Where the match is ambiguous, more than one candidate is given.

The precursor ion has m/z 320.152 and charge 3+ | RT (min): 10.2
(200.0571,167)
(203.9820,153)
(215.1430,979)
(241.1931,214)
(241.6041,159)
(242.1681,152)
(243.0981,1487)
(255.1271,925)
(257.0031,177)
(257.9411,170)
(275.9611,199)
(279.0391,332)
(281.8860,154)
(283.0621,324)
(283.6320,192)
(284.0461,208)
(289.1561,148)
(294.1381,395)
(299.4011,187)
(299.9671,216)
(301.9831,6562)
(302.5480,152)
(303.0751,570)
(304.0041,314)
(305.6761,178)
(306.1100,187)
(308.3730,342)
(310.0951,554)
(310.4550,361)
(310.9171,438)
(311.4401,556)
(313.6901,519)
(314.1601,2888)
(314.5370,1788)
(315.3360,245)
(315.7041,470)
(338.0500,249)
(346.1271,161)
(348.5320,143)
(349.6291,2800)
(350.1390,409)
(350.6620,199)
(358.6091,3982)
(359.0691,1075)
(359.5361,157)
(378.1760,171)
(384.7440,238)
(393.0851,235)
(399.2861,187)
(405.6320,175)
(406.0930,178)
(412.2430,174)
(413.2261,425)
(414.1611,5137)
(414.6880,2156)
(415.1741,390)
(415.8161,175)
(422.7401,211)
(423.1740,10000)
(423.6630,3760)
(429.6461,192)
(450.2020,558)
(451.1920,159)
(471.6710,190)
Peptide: IEEHGSMR
Est. probability: 90%
Calculated mass: 957.4338 Da | Share of listed intensity explained: 38% | Cleavages seen: 4 of 7 | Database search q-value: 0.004 | Measured neutral mass: 957.434 Da | Residues the ladder does not order: S6-R8
Fragment assignments: 450.20 = y4, 294.14 = y5^2+ +H, 423.17 = y7^2+ +EE, 255.13 = b4^2+, 283.63 = b5^2+ +G, 350.14 = y6-NH3^2+, 414.16 = y7-H2O^2+, 215.14 = a2, 314.16 = prec-H2O^3+

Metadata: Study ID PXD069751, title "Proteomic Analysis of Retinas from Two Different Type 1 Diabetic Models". Source organism: Mus musculus. Recorded for this sample: material: retina. The protease here was trypsin. Fragmentation: CID; instrument: Orbitrap Eclipse.